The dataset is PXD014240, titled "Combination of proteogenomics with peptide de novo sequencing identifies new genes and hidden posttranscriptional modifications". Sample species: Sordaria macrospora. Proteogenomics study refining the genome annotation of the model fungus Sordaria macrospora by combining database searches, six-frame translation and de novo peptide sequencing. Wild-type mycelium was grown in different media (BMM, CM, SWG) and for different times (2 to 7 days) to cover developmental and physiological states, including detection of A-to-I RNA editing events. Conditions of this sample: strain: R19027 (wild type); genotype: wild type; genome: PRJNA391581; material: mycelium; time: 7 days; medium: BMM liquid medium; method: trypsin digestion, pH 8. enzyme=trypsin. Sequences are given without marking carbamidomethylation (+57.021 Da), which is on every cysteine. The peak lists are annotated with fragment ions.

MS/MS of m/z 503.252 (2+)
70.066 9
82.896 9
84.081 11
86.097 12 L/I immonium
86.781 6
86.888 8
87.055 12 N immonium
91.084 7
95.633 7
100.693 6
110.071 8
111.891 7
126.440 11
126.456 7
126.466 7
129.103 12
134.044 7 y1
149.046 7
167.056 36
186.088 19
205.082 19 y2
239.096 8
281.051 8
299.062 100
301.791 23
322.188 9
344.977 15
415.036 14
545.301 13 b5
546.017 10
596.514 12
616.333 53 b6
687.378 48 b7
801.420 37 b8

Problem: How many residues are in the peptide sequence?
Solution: 10 amino acid residues.

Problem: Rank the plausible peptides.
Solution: RLSTSAANAD
How sure: 99%
Other possibilities: none found

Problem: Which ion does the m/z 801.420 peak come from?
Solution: The peak at m/z 801.420 is b8: the first 8 residues (RLSTSAAN), charge 1+.

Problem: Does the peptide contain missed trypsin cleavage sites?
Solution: 1, on the C-terminal side of R1.